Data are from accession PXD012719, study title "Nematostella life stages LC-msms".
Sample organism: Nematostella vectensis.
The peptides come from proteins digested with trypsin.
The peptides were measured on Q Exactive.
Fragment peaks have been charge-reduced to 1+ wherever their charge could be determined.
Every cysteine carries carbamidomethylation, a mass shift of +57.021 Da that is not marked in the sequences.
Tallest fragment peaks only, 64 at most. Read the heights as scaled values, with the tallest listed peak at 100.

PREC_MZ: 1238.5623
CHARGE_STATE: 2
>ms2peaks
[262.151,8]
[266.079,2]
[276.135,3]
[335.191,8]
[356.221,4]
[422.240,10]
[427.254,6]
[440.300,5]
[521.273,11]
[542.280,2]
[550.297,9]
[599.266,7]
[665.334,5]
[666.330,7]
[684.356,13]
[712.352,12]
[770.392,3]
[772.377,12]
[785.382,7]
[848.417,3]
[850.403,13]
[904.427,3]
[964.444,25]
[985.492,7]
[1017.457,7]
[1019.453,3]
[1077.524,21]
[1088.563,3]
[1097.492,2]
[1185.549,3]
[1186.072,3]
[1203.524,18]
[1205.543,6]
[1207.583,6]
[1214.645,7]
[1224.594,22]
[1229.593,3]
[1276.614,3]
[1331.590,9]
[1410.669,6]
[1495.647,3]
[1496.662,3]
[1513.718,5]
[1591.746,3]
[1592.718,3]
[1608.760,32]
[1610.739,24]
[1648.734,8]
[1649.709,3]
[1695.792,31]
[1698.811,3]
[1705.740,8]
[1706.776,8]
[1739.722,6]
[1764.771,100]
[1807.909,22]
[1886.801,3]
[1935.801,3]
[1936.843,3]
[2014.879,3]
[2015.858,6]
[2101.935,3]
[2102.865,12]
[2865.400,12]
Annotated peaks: 335.191 = y3 +STK, 521.273 = y4 +W, 785.382 = y6 +TY, 985.492 = y8 +SL, 1276.614 = y10 +YQ, 1648.734 = y13 +PDC, 1705.740 = y14 +G, 1935.801 = y16 +DD, 356.221 = b3 +LEL, 427.254 = b4 +A, 770.392 = b7 +LDD, 666.330 = y5-H2O, 2101.935 = y18-H2O, 2102.865 = y18-NH3, 1936.843 = b17-H2O
Peptide matches: {"LELALDDGPDCYQSLTYWSTK via the M+1 peak": "90%"}
Mods: only the fixed ones
Elemental formula: C110H163N25O38S
Monoisotopic mass: 2474.1312 Da
Matched intensity: 15%
Cleavages seen: 10 of 20
Stretches of unproven order: L1-L3, P9-C11, Y12-Q13, S14-L15, T16-Y17, S19-K21